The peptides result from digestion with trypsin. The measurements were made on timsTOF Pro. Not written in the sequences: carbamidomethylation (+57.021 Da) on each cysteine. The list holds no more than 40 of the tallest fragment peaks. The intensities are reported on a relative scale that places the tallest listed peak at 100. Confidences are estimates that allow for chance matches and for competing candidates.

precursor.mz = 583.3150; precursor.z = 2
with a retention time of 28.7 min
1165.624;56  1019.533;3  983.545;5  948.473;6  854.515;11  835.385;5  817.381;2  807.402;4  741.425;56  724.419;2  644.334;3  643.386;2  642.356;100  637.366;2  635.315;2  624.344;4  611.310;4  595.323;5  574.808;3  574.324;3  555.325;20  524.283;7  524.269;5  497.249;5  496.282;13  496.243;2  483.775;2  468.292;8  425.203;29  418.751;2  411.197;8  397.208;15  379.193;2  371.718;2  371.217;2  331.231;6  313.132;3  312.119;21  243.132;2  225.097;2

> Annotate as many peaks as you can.
225.097 (internal SH), 243.132 (internal EL), 312.119 (b3), 331.231 (y3), 371.217 (y7(2+)), 397.208 (a4), 411.197 (internal VSSH), 418.751 (y8-18(2+)), 425.203 (b4), 468.292 (y4), 483.775 (y9-17(2+)), 524.269 (b5), 555.325 (y5), 574.808 (prec-17(2+)), 611.310 (b6), 624.344 (y6-18), 642.356 (y6), 741.425 (y7), 807.402 (a8), 817.381 (b8-18), 835.385 (b8), 854.515 (y8), 948.473 (b9), 983.545 (y9), 1019.533 (b10), 1165.624 (prec)

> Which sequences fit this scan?
(-17.03)-QAELVSSHIAK
Conf.: confident